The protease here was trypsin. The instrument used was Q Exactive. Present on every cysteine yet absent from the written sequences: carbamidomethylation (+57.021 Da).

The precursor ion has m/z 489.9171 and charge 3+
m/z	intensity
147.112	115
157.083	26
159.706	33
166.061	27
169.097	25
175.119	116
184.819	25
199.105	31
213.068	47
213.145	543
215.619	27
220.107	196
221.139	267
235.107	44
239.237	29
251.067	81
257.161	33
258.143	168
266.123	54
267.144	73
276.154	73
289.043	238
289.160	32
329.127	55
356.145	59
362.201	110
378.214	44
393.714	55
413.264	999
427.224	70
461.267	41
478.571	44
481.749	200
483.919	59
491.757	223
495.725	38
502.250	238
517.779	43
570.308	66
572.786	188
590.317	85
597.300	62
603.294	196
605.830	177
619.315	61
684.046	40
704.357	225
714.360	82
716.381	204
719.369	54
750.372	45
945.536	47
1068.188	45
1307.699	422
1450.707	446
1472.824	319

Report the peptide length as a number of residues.
13 amino acid residues.

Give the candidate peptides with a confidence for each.
#1 CPAGHKLNEVSQK	0.99

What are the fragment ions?
y1 (147.112) | y2-H2O (257.161) | y2-NH3 (258.143) | internal AGH (266.123) | b3 (329.127) | y3 (362.201) | y4 (461.267) | p-H2O^3+ (483.919) | b9-NH3^2+ (495.725) | y10^2+ (570.308) | y5 (590.317) | y11^2+ (605.830) | y6 (704.357) | y8 (945.536) | y12 (1307.699)

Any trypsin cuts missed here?
1 missed: after K6.